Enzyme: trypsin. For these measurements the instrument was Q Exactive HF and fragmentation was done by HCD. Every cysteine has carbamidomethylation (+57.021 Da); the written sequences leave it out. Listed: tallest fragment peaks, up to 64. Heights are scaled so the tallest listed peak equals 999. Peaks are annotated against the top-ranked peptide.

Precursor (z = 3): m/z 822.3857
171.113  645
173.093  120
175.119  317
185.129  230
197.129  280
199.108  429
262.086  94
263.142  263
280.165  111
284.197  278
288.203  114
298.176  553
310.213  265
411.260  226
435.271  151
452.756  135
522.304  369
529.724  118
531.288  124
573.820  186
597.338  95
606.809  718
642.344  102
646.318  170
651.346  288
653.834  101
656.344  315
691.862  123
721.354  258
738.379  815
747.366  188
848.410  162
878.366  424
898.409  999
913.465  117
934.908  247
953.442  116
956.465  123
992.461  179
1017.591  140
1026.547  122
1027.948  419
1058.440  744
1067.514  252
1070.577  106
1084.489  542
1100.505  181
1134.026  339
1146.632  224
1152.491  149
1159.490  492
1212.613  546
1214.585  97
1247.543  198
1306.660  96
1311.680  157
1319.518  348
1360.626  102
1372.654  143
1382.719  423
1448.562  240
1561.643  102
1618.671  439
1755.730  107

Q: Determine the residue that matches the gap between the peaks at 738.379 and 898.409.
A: The gap comes to 160.030. The residue that fits is cysteine (C) with carbamidomethylation, residue mass 160.031.

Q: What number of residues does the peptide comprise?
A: It contains 20 residues.

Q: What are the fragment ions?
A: y1 at 175.119, y2 at 288.203, y3 at 435.271, y4 at 522.304, y5 at 651.346, y6 at 738.379, y7 at 898.409, y8 at 1058.440, y8^2+ at 529.724, y9 at 1159.490, y10 at 1319.518, y11 at 1448.562, y12 at 1561.643, y13 at 1618.671, y14 at 1755.730, y14^2+ at 878.366, y15^2+ at 934.908, y16^2+ at 1027.948, y17^2+ at 1084.489, y18^2+ at 1134.026, b2 at 199.108, b3 at 298.176, b4 at 411.260, b5 at 597.338, b8^2+ at 452.756, b9 at 1017.591, b10 at 1146.632, b10^2+ at 573.820, b11 at 1306.660, b11^2+ at 653.834, y6-NH3 at 721.354, b3-H2O at 280.165, a2 at 171.113, PV internal at 197.129, CT internal at 262.086, PVL internal at 310.213

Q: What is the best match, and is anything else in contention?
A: TPVLWLHGLECTCCSESFIR (confidence 99%)

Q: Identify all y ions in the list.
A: y1, y2, y3, y4, y5, y6, y7, y8, y9, y10, y11, y12, y13, y14, y15, y16, y17 and y18.

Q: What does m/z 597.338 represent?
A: m/z 597.338 is assigned as b5, that is, the first 5 residues (TPVLW), charge 1+.